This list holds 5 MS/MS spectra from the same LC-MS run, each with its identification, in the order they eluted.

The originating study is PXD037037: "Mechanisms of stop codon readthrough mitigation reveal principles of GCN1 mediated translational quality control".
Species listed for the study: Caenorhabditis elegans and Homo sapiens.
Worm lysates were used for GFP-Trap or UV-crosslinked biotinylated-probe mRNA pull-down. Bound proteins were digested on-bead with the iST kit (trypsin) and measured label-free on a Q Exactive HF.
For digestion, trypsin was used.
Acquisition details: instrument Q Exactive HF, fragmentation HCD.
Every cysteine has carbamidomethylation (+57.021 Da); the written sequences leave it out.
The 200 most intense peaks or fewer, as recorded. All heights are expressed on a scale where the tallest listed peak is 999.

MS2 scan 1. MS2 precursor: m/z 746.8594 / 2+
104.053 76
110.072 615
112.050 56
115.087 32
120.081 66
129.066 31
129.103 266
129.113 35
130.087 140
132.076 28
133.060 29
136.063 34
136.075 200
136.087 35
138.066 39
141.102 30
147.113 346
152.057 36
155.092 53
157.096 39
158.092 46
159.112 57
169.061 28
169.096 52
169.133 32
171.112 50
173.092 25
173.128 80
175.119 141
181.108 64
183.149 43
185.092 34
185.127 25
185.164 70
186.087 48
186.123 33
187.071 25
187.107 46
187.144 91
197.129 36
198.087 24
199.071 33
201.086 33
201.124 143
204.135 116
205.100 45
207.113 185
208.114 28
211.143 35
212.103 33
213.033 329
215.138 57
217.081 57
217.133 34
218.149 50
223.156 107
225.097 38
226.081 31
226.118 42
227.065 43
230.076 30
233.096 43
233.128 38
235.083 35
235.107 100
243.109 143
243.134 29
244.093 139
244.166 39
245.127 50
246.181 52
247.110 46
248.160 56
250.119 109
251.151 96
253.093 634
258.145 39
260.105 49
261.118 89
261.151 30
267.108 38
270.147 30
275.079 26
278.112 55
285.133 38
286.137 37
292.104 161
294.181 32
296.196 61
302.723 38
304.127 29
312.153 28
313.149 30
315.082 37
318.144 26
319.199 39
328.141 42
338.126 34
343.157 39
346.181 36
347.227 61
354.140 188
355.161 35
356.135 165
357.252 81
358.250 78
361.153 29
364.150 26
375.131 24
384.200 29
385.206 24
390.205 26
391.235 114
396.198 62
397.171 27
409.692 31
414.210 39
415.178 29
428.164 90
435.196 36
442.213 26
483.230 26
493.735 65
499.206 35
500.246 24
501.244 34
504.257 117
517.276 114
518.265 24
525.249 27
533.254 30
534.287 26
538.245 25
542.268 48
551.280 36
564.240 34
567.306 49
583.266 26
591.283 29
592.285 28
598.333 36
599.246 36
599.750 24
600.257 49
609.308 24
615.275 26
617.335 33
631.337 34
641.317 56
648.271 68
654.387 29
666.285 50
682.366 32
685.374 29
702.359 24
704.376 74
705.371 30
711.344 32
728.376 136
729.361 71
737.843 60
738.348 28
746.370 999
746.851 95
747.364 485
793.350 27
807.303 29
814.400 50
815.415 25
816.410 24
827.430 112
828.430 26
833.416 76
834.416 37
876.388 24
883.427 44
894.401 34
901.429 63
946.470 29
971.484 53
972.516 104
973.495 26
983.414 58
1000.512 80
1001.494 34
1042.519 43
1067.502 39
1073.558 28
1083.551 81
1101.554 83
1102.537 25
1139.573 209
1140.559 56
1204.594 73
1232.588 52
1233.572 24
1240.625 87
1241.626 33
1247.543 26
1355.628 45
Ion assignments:
147.113 y1 +K
246.181 y2 +V
347.227 y3 +T
567.306 y5 +GY
827.430 y7 +PY
971.484 y9 +GS
1042.519 y10 +A
1139.573 y11 +P
1240.625 y12 +T
253.093 b2 +HD
354.140 b3 +T
666.285 b7
983.414 b10 +PYG
1247.543 b12 +YT
129.103 y1-18
130.087 y1-17
235.083 b2-18
648.271 b7-18
225.097 a2
737.843 p-18(2+)
746.851 p(2+)
226.118 int(PAG)
270.147 int(TPA)
313.149 int(PAGS)
318.144 int(PYG)
110.072 imm H
136.075 imm Y
738.348 p-18(2+) 13C
828.430 y7 13C
1241.626 y12 13C
Candidates:
#1 HDTPAGSPYGYTVK [99%]
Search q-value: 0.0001
Neutral mass: 1491.704 Da
Order not fixed by the main ion series: H1-D2, G6-S7, P8-Y9

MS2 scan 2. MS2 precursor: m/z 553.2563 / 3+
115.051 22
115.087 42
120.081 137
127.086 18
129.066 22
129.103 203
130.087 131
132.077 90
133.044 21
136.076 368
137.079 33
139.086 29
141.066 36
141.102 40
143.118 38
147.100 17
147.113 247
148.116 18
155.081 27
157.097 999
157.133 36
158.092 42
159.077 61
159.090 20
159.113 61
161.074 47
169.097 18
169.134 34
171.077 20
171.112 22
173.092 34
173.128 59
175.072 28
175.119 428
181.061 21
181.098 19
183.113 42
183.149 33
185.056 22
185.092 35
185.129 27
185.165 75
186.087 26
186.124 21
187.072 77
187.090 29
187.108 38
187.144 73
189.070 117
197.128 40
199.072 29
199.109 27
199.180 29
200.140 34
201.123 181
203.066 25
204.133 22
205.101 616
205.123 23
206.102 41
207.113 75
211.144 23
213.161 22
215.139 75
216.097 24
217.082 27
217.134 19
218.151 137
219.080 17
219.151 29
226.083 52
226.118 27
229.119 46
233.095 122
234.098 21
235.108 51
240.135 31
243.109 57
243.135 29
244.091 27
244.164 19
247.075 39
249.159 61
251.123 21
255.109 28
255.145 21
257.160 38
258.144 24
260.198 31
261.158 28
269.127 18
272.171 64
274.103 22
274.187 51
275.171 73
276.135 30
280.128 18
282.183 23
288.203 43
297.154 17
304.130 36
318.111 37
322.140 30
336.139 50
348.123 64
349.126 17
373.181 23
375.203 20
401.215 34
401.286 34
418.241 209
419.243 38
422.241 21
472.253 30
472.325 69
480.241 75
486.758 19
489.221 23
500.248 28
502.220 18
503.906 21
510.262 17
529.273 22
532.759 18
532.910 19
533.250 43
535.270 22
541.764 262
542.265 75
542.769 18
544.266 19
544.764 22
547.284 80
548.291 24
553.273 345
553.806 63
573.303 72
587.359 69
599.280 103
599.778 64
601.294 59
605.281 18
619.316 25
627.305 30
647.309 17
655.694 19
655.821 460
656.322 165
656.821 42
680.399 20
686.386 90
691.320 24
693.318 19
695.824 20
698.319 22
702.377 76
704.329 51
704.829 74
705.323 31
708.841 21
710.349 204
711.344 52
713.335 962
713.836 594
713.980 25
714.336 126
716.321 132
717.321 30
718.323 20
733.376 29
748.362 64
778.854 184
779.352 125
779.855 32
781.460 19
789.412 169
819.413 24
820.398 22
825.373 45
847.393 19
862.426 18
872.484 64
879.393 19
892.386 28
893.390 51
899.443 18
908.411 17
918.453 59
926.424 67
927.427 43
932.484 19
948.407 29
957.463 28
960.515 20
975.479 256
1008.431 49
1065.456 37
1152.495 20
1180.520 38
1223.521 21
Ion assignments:
175.119 y1 +R
274.187 y2 +V
418.241 y4 +GS
547.284 y5 +E
710.349 y6 +Y
825.373 y7 +D
926.424 y8 +T
541.764 y9(2+) +R
599.280 y10(2+) +D
655.821 y11(2+) +L
713.335 y12(2+) +D
778.854 y13(2+) +M
233.095 b2 +TM
348.123 b3 +D
948.407 b8
158.092 y1-17
257.160 y2-17
401.215 y4-17
529.273 y5-18
693.318 y6-17
908.411 y8-18
532.759 y9-18(2+)
533.250 y9-17(2+)
1180.520 y10-17
647.309 y11-17(2+)
704.329 y12-18(2+)
205.101 a2
159.077 int(EG-28)
159.113 int(SV-28)
169.097 int(SV-18)
187.072 int(EG)
187.108 int(SV)
199.072 int(TD-18)
201.123 int(DL-28)
217.082 int(TD)
219.080 int(MD-28)
229.119 int(DL)
247.075 int(MD)
274.103 int(EGS)
373.181 int(DRT)
500.248 int(DLDR)
136.076 imm Y
137.079 imm Y 13C
206.102 a2 13C
234.098 b2 13C
349.126 b3 13C
419.243 y4 13C
542.265 y9(2+) 13C
542.769 y9(2+) 13C2
548.291 y5 13C
599.778 y10(2+) 13C
656.322 y11(2+) 13C
656.821 y11(2+) 13C2
704.829 y12-18(2+) 13C
713.836 y12(2+) 13C
714.336 y12(2+) 13C2
779.352 y13(2+) 13C
779.855 y13(2+) 13C2
927.427 y8 13C
Candidates:
#1 TMDLDRTDYEGSVR [99%]
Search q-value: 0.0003
Neutral mass: 1656.747 Da
Order not fixed by the main ion series: G11-S12

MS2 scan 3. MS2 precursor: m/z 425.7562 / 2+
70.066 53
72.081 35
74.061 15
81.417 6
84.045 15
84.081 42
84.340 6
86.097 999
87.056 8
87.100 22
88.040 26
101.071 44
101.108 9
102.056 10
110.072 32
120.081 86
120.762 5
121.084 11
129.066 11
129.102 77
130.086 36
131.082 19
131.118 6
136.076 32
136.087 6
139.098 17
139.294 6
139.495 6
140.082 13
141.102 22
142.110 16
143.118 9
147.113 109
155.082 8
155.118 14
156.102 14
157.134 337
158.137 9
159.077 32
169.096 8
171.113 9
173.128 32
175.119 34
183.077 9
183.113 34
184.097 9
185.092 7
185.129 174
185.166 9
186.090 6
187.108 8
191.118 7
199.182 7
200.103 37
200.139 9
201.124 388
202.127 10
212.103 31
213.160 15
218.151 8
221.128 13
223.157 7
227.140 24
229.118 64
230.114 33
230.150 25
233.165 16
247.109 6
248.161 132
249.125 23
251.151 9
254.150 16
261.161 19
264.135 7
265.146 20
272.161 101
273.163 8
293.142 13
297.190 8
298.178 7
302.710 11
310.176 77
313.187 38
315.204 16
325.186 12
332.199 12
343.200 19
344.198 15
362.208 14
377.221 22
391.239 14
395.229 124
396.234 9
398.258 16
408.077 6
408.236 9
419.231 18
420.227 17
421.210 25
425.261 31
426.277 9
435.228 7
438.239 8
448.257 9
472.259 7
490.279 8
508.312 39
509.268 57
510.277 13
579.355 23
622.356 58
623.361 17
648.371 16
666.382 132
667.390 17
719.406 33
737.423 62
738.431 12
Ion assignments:
147.113 y1 +K
248.161 y2 +T
395.229 y3 +F
508.312 y4 +L
579.355 y5 +A
666.382 y6 +S
737.423 y7 +A
185.129 b2 +LA
272.161 b3 +S
343.200 b4 +A
129.102 y1-18
130.086 y1-17
230.150 y2-18
377.221 y3-18
648.371 y6-18
719.406 y7-18
254.150 b3-18
325.186 b4-18
157.134 a2
315.204 a4
131.082 int(AS-28)
159.077 int(AS)
212.103 int(ASA-18)
221.128 int(FT-28)
230.114 int(ASA)
233.165 int(LF-28)
249.125 int(FT)
261.161 int(LF)
332.199 int(ALF)
344.198 int(LFT-18)
362.208 int(LFT)
419.231 int(SALF)
74.061 imm T
84.081 imm K-17
86.097 imm L/I
101.108 imm K
120.081 imm F
87.100 imm L/I 13C
121.084 imm F 13C
158.137 a2 13C
273.163 b3 13C
396.234 y3 13C
667.390 y6 13C
738.431 y7 13C
Candidates:
#1 LASALFTK [99%]
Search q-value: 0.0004
Neutral mass: 849.498 Da
Order not fixed by the main ion series: none

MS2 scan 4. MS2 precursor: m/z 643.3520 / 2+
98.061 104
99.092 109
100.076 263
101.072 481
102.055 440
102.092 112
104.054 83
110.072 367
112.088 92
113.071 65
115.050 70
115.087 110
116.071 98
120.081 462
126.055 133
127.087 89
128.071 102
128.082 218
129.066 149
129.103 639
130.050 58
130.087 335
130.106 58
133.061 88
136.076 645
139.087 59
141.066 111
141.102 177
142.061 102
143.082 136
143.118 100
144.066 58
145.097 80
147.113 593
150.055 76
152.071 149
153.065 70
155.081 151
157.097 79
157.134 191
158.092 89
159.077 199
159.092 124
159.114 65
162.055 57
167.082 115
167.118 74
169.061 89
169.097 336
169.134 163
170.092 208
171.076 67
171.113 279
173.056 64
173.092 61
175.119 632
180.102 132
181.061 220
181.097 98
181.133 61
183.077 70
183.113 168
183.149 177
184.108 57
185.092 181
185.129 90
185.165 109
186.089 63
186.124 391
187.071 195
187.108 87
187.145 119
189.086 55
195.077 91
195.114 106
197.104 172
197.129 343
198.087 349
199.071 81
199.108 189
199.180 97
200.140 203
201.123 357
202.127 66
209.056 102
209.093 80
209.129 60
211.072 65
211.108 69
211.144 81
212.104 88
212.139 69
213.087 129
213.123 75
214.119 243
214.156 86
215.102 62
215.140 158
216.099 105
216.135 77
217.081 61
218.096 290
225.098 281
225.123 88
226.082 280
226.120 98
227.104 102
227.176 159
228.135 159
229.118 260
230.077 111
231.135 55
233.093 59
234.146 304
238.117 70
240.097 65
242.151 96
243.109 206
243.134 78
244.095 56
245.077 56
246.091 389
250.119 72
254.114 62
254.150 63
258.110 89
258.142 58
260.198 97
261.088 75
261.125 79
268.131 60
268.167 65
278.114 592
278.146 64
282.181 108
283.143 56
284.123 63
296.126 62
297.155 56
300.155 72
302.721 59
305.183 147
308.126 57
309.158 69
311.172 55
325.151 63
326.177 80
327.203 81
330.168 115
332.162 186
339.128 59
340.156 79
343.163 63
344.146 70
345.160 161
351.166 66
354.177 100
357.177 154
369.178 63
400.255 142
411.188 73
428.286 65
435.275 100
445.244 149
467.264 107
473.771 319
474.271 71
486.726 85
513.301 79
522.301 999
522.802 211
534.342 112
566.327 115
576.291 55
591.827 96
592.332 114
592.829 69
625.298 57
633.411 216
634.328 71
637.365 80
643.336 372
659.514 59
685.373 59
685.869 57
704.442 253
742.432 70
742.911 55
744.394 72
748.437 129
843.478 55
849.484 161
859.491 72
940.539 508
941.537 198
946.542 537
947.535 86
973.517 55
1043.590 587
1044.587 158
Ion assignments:
175.119 y1 +R
435.275 y3 +FL
534.342 y4 +V
633.411 y5 +V
748.437 y6 +D
849.484 y7 +T
946.542 y8 +P
473.771 y8(2+)
1043.590 y9 +P
522.301 y9(2+)
243.109 b2 +QN
340.156 b3 +P
158.092 y1-17
513.301 y9-18(2+)
225.098 b2-18
226.082 b2-17
101.072 a1
309.158 int(NPP)
411.188 int(PPTD)
112.088 imm R-17
120.081 imm F
474.271 y8(2+) 13C
522.802 y9(2+) 13C
1044.587 y9 13C
Candidates:
#1 QNPPTDVVFLR [99%]
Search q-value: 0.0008
Neutral mass: 1284.689 Da
Order not fixed by the main ion series: Q1-N2, F9-L10

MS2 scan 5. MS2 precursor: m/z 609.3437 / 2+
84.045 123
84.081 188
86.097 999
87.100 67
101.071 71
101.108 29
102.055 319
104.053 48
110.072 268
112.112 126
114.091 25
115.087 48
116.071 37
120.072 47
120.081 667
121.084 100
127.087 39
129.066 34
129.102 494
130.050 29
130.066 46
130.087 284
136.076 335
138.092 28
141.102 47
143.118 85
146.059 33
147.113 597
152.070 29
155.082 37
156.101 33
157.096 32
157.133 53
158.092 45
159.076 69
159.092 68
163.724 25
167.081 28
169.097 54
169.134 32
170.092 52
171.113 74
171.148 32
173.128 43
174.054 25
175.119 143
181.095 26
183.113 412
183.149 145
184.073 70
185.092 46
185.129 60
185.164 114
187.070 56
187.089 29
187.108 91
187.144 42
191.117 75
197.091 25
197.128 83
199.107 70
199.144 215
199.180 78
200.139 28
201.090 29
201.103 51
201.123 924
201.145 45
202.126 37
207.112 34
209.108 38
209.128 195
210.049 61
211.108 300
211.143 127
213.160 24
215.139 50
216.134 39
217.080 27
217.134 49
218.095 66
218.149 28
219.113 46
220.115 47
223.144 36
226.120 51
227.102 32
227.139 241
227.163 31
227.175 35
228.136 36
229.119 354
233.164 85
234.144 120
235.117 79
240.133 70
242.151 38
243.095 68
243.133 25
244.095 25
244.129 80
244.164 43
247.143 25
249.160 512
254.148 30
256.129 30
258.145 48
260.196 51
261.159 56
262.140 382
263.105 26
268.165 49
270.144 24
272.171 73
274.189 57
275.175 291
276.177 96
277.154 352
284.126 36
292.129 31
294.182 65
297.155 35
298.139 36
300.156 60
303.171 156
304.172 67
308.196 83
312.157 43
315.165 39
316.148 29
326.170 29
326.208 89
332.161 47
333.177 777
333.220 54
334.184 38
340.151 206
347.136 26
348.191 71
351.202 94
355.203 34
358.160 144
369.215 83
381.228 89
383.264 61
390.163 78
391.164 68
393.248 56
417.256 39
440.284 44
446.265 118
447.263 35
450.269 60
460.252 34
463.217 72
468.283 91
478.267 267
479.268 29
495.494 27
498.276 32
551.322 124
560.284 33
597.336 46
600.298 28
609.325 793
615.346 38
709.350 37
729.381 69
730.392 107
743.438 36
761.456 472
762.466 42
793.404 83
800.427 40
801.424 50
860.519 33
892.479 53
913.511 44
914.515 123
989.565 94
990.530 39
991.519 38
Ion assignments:
147.113 y1 +K
294.182 y2 +F
393.248 y3 +V
551.322 y5 +GT
761.456 y7 +PL
381.228 y7(2+)
860.519 y8 +V
989.565 y9 +E
229.119 b2 +EV
358.160 b3 +E
129.102 y1-18
130.087 y1-17
277.154 y2-17
743.438 y7-18
211.108 b2-18
340.151 b3-18
102.055 a1
201.123 a2
240.133 int(GTV-18)
258.145 int(GTV)
268.165 int(PLG)
326.170 int(EVP)
348.191 int(TVF)
369.215 int(PLGT)
468.283 int(PLGTV)
615.346 int(PLGTVF)
84.045 imm E-18
84.081 imm K-17
86.097 imm L/I
101.108 imm K
120.081 imm F
87.100 imm L/I 13C
121.084 imm F 13C
202.126 a2 13C
762.466 y7 13C
Candidates:
#1 EVEVPLGTVFK [99%]
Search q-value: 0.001
Neutral mass: 1216.673 Da
Order not fixed by the main ion series: E1-V2, P5-L6, G7-T8